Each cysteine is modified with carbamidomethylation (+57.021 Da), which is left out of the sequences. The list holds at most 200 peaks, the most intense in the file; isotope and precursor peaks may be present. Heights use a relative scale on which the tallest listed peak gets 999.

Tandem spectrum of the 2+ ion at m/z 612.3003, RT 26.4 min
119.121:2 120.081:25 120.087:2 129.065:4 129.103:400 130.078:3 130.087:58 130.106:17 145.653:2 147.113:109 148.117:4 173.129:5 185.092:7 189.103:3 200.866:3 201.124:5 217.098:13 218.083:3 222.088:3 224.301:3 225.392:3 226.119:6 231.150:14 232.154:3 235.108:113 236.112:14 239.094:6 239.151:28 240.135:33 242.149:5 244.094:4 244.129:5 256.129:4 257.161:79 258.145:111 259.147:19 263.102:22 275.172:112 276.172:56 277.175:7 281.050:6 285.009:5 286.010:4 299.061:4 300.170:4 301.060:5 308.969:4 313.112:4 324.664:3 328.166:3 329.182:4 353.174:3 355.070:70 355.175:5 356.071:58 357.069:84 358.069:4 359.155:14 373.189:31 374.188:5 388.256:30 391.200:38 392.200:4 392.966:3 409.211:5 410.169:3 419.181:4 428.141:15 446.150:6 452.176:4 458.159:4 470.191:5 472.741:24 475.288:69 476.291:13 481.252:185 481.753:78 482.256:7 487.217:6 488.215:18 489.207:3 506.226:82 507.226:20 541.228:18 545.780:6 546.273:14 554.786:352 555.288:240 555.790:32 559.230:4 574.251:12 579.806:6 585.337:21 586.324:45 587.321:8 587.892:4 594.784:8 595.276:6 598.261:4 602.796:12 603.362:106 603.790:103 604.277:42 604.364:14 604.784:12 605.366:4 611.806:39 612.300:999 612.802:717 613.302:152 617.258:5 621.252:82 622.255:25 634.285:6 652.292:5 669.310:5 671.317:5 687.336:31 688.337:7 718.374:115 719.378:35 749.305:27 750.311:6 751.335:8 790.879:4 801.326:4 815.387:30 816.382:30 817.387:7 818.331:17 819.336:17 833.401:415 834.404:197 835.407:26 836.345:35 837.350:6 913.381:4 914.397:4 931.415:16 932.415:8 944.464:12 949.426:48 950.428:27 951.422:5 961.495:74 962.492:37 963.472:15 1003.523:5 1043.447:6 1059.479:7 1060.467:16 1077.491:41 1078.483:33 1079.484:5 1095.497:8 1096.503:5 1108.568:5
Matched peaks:
y1 +K 147.113
y2 +Q 275.172
y3 +I 388.256
y4 +S 475.288
y6 +DQ 718.374
y7 +D 833.401
y8 +K 961.495
y8^2 481.252
y9 +F 1108.568
y9^2 554.786
b2 +N(+0.98)F 263.102
b3 +K 391.200
b4 +D 506.226
b5 +D 621.252
b6 +Q 749.305
b7 +S 836.345
b8 +I 949.426
b9 +Q 1077.491
y1-H2O 129.103
y1-NH3 130.087
y2-H2O 257.161
y2-NH3 258.145
y5-H2O 585.337
y5-NH3 586.324
y7-H2O 815.387
y8-NH3 944.464
y8-NH3^2 472.741
y9-H2O^2 545.780
y9-NH3^2 546.273
b3-H2O 373.189
b4-H2O 488.215
b7-H2O 818.331
b8-H2O 931.415
b9-H2O 1059.479
b9-NH3 1060.467
a2 235.108
precursor-NH3^2 603.790
precursor^2 612.300
int SI-CO 173.129
int SI 201.124
int IQ 242.149
int DQ 244.094
int KD 244.129
int FK 276.172
int QSI 329.182
int KDD 359.155
int DDQS 446.150
int KDDQ 487.217
imm F 120.081
y1-H2O M+1 130.106
y1 M+1 148.117
a2 M+1 236.112
y2-NH3 M+1 259.147
int FK M+1 277.175
b3 M+1 392.200
y4 M+1 476.291
y8^2 M+1 481.753
y8^2 M+2 482.256
b4 M+1 507.226
y9^2 M+1 555.288
y9^2 M+2 555.790
precursor^2 M+1 612.802
precursor^2 M+2 613.302
b5 M+1 622.255
y6 M+1 719.378
b6 M+1 750.311
b7-H2O M+1 819.336
y7 M+1 834.404
y7 M+2 835.407
b7 M+1 837.350
b8-H2O M+1 932.415
b8 M+1 950.428
y8 M+1 962.492
Top candidate: N(+0.98)FKDDQSIQK
Posterior probability: 0.99
Molecular formula: C52H82N14O20 | Theoretical neutral mass: 1222.5830 Da | Error: +2.5 ppm | Bond coverage: 9 of 9 | Protein match: Interferon gamma (IFNG, P01579) | Protein's organism: Homo sapiens | Observed mass: 1222.586 Da | Stretches of unproven order: none

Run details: This one is from Homo sapiens. Proteolytic enzyme: trypsin. Acquired with HCD fragmentation.